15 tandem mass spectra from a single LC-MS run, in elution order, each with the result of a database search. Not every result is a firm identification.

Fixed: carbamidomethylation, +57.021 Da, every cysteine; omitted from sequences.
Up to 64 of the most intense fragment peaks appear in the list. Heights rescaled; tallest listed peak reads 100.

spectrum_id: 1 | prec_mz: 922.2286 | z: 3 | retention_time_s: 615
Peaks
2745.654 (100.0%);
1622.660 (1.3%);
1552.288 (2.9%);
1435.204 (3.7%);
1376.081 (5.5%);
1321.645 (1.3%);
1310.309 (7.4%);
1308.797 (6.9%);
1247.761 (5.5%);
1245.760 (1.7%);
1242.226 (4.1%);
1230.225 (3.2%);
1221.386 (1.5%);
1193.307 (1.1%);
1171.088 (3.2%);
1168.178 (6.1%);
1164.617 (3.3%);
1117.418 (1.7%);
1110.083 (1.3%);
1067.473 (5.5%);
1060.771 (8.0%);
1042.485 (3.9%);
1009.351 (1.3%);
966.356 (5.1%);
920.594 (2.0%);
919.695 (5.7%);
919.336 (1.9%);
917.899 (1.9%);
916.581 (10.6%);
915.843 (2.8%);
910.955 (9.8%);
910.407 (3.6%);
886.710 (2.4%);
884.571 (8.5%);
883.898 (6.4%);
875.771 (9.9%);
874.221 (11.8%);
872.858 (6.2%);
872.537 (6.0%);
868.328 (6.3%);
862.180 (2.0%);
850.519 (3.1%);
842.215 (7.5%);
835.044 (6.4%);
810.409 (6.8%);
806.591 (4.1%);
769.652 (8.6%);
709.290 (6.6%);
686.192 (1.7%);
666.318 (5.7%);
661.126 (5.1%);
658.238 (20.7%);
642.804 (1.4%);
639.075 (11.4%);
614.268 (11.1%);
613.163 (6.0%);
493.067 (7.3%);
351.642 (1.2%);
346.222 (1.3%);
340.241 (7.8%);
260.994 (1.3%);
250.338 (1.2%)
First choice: no confident match

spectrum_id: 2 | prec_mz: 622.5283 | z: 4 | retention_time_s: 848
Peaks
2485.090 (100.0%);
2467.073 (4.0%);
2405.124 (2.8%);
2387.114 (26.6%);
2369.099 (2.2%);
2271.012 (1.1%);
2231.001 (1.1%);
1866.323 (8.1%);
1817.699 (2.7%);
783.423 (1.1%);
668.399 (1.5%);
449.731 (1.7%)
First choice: no peptide assigned

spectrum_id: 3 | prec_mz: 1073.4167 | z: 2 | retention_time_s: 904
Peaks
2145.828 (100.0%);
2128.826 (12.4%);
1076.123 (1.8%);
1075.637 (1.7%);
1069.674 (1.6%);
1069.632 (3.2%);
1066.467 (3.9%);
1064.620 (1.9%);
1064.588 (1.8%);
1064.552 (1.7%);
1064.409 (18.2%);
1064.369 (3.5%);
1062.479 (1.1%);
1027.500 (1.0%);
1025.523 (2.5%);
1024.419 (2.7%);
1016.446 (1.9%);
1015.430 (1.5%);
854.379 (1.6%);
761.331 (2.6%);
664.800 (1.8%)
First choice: unidentified

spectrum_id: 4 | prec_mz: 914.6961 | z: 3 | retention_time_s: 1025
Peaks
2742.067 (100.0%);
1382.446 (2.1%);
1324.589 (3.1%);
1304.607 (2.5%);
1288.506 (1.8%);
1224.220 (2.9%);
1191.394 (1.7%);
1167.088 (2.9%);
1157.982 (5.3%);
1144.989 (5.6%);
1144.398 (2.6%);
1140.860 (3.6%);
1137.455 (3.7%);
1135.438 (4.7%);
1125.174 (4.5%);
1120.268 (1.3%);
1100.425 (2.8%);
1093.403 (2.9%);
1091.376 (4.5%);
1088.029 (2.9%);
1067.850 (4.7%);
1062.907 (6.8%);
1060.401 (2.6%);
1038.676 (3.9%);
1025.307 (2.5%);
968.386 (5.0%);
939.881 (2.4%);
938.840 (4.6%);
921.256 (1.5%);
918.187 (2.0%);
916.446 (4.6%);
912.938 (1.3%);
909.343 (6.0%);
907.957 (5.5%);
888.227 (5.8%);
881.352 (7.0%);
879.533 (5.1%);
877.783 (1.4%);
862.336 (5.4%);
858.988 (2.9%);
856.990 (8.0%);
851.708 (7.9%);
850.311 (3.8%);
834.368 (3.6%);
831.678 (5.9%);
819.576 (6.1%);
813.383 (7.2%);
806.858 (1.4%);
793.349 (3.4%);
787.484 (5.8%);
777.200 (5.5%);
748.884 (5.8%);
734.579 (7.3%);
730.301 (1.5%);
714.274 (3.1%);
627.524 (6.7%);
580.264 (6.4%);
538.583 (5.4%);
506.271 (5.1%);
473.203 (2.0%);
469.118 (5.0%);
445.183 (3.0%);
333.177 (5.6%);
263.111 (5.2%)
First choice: ASAQDAGESCT[Phospho]PEAEGRPEEPCGEK
P(correct): 60%
Annotated peaks: 333.18 = y3 | 473.20 = b5 | 730.30 = b8 | 834.37 = y15-H3PO4^2 | 1060.40 = b11-H3PO4 | 1062.91 = y18-NH3^2 | 1135.44 = y20^2 | 2742.07 = precursor

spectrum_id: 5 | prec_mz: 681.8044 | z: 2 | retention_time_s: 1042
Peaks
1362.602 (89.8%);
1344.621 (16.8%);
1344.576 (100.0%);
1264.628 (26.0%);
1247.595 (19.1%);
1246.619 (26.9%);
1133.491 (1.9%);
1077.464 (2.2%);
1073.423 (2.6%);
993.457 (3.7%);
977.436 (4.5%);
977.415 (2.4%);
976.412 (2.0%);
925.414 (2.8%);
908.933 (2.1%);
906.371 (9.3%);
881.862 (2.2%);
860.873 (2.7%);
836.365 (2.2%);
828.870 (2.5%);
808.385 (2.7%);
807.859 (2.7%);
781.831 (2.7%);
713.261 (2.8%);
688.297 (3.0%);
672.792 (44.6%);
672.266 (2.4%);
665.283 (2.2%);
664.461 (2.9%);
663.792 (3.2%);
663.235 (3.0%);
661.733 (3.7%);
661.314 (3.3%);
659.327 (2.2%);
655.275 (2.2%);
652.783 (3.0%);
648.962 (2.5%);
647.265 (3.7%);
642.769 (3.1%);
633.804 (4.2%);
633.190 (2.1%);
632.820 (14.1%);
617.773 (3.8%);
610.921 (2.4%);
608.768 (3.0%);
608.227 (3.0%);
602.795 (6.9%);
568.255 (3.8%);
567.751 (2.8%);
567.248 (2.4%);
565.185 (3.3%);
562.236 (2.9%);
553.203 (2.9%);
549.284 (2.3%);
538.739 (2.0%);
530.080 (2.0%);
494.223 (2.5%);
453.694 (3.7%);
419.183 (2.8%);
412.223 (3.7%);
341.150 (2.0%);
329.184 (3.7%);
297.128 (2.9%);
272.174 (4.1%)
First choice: not identified

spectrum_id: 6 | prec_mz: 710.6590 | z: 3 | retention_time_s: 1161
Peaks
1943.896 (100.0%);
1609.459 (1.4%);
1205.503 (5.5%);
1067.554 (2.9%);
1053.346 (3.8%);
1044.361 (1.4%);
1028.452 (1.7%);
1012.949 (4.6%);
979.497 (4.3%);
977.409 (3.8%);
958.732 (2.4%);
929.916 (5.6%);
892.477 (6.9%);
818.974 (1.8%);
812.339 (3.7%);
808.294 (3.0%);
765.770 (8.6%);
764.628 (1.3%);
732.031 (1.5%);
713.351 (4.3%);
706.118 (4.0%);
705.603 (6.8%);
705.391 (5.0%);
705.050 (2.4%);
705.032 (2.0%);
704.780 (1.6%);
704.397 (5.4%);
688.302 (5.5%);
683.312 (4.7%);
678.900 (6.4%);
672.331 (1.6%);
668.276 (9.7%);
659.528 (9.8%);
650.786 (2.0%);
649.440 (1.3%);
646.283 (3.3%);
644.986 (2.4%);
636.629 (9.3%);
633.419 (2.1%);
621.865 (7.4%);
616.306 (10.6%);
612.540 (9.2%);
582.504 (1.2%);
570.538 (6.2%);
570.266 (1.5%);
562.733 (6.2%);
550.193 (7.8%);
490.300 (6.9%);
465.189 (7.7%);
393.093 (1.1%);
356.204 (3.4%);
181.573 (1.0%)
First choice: unassigned

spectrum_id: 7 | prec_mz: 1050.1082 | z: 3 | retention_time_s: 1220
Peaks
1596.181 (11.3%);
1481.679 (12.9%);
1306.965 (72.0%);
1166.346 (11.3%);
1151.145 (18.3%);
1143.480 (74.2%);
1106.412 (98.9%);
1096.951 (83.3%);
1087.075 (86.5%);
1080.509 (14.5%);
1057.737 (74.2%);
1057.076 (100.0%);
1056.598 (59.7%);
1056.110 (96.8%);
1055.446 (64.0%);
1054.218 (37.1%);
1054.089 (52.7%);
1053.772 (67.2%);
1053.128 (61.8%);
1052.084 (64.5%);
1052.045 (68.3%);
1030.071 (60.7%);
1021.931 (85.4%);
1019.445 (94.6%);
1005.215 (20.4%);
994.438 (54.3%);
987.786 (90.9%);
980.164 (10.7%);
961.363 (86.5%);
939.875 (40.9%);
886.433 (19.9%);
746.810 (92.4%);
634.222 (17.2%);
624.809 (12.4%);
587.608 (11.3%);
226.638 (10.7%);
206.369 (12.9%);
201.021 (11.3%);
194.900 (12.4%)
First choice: none found

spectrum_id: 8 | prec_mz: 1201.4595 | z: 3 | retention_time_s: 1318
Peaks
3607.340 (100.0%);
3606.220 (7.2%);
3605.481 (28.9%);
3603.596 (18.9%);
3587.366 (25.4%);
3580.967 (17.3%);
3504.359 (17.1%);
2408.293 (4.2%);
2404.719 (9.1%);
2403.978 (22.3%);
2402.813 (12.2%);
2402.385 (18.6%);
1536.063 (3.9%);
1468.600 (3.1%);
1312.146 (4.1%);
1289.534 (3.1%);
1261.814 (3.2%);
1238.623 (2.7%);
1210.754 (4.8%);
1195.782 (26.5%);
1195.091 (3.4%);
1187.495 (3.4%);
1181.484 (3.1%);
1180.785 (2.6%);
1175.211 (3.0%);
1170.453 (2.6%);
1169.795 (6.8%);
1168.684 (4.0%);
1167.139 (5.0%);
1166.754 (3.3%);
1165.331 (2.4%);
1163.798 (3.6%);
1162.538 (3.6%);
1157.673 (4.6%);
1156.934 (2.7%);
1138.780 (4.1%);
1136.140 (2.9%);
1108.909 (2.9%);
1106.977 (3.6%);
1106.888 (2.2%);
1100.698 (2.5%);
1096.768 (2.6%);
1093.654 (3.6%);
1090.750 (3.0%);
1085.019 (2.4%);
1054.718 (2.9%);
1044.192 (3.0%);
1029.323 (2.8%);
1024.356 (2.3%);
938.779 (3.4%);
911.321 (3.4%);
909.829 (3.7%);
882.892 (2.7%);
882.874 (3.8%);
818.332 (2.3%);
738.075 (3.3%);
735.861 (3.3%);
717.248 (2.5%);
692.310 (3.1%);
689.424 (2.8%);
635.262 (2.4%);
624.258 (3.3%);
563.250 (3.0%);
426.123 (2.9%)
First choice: no confident match

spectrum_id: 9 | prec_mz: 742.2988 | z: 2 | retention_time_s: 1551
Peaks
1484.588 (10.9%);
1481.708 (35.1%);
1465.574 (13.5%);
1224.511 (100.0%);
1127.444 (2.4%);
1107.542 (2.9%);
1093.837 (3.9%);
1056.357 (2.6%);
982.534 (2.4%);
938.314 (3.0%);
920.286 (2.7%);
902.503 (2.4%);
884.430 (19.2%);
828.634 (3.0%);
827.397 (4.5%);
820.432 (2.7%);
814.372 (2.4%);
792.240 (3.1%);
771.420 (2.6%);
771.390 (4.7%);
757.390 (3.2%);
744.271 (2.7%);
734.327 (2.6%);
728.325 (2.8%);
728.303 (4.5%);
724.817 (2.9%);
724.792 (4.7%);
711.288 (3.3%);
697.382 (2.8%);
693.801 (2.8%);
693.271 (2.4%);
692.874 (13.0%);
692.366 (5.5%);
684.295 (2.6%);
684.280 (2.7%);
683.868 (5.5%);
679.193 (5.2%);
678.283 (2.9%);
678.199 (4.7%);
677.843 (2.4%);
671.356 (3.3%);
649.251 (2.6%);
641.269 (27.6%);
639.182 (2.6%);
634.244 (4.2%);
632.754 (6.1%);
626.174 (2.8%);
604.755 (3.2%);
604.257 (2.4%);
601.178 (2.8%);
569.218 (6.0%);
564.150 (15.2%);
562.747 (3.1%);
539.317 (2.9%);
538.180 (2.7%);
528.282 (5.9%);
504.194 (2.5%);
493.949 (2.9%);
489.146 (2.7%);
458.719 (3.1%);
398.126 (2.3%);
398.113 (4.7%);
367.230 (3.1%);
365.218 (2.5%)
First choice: not identified

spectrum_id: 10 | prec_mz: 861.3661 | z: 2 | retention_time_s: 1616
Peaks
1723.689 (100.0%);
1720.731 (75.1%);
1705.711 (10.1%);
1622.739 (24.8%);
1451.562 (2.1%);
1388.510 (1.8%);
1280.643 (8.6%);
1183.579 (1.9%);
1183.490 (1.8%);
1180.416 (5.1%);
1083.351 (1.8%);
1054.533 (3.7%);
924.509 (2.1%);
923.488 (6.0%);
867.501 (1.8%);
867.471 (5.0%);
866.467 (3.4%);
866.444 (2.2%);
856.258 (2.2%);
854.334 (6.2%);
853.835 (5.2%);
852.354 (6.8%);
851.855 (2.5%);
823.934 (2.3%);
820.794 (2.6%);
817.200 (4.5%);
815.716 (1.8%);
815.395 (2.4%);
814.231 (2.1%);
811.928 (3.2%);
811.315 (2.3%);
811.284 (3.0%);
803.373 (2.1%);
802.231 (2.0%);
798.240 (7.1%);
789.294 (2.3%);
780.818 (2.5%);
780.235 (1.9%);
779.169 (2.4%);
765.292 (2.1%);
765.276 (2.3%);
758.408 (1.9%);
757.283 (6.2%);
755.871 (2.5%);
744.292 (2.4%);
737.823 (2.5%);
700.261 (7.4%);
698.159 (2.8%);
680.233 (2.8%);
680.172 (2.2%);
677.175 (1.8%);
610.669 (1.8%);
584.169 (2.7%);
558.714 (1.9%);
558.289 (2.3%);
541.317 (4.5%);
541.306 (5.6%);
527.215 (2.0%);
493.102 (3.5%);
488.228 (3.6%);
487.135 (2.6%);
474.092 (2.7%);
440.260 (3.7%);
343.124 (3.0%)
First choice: no peptide assigned

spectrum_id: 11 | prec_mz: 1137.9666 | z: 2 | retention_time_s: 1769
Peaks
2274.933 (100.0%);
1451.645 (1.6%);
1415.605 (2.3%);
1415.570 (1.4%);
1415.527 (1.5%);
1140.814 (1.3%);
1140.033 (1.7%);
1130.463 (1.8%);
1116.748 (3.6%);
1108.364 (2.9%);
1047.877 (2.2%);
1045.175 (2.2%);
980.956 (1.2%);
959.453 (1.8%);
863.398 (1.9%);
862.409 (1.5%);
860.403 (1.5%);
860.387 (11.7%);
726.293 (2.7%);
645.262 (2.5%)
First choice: unknown

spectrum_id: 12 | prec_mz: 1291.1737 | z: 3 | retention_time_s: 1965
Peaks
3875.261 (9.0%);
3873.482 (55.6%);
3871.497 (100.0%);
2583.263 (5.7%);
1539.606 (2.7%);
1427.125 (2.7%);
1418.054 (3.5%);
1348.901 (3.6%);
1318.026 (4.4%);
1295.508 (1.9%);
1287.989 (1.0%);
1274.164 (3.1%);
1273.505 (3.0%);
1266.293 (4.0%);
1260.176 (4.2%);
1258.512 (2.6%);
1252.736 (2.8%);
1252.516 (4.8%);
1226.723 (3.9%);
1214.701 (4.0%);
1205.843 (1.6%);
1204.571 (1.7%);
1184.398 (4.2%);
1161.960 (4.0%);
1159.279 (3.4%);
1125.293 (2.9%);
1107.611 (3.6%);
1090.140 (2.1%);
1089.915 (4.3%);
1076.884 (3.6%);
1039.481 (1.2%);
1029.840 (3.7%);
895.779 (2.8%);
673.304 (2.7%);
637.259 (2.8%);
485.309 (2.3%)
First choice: not identified

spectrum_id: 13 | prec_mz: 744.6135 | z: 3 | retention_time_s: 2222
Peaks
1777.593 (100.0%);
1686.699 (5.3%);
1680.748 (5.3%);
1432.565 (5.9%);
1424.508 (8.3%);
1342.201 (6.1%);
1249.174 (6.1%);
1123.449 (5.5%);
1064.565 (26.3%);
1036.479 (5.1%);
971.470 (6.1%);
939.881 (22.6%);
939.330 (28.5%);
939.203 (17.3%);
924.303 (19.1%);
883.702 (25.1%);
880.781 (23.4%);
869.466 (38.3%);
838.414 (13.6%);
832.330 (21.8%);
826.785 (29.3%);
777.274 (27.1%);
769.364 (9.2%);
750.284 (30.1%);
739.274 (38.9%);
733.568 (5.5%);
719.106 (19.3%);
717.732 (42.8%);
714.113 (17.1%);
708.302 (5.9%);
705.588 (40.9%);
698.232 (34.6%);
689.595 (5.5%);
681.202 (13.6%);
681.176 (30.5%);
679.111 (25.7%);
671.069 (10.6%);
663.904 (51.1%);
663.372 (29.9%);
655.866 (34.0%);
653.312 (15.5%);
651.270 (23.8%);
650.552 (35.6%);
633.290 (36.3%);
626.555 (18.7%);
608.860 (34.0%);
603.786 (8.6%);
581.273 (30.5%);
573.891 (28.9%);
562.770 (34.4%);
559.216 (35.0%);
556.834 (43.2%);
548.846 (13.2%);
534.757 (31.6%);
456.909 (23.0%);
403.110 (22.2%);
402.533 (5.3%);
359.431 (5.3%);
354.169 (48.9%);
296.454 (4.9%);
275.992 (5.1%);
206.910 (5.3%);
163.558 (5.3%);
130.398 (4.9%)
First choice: no confident match

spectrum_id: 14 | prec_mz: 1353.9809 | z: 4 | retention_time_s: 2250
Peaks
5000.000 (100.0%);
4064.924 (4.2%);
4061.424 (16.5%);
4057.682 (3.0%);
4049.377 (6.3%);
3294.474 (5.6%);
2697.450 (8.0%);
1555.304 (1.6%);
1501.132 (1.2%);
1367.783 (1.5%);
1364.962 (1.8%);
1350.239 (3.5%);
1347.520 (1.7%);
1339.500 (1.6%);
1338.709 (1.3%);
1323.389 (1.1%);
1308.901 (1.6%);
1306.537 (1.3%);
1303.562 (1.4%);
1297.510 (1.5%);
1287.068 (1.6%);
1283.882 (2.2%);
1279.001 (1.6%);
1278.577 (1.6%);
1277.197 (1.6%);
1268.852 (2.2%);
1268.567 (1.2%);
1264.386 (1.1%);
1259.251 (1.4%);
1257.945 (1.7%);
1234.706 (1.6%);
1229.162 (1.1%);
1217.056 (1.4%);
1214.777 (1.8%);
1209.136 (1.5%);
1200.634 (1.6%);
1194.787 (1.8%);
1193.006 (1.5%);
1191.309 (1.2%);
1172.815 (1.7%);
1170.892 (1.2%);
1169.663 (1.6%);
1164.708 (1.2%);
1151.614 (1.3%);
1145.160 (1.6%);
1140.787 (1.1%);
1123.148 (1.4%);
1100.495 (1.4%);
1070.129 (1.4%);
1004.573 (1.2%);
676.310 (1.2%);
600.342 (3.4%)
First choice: unassigned

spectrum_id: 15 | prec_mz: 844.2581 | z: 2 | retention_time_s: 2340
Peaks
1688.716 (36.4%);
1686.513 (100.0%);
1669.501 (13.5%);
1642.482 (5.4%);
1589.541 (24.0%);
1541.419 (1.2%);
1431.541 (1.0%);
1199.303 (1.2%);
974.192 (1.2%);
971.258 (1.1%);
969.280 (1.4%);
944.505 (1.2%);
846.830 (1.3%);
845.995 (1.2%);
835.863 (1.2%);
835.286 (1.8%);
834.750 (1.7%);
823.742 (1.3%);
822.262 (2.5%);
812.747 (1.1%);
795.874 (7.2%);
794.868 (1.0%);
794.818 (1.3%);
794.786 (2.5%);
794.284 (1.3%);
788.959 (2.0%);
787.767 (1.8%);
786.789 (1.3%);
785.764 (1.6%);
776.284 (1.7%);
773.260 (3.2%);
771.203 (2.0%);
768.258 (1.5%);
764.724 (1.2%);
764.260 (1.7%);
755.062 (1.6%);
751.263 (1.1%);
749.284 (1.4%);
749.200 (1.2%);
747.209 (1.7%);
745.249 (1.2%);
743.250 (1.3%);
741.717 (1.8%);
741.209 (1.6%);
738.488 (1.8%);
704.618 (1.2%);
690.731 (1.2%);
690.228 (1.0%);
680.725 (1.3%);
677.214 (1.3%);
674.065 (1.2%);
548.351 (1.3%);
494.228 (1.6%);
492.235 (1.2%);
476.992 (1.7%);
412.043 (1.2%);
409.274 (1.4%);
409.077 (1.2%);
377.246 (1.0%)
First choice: no peptide assigned

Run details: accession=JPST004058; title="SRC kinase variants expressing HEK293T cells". Species of origin: Homo sapiens. Conditions of this sample: strain: HEK293T; material: cell lysate; extract: TiO2 phosphopeptide enrichment. Proteins were digested with trypsin.